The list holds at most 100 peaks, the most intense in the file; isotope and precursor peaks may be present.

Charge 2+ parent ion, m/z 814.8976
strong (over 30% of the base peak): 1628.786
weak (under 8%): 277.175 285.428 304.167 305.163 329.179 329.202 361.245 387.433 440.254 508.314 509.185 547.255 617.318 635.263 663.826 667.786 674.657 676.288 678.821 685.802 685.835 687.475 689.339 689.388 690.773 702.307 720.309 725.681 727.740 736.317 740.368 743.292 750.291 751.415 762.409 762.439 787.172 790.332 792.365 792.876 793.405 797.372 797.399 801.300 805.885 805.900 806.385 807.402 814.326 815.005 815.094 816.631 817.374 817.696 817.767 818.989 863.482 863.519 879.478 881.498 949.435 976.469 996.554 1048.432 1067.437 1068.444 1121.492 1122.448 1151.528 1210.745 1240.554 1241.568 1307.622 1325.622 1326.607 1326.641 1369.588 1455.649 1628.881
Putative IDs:
1) [Carbamidomethyl]-FVSEDDRNTFTLK (40%)
Measured neutral mass: 1627.781 Da
Peak assignments:
- 304.17: b2
- 361.25: y3
- 440.25: y7^2
- 508.31: y4
- 635.26: b5
- 676.29: b11-H2O^2
- 750.29: b6
- 805.90: parent-H2O^2
- 806.39: parent-NH3^2
- 1121.49: b9
- 1307.62: y11-H2O
- 1325.62: y11
- 1369.59: b11
- 1628.79: parent

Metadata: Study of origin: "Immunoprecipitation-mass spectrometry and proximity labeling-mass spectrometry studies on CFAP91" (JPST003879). The sample derives from Mus musculus. Sample conditions: method: nanoLC-MS/MS, timsTOF Pro. The proteins underwent trypsin digestion.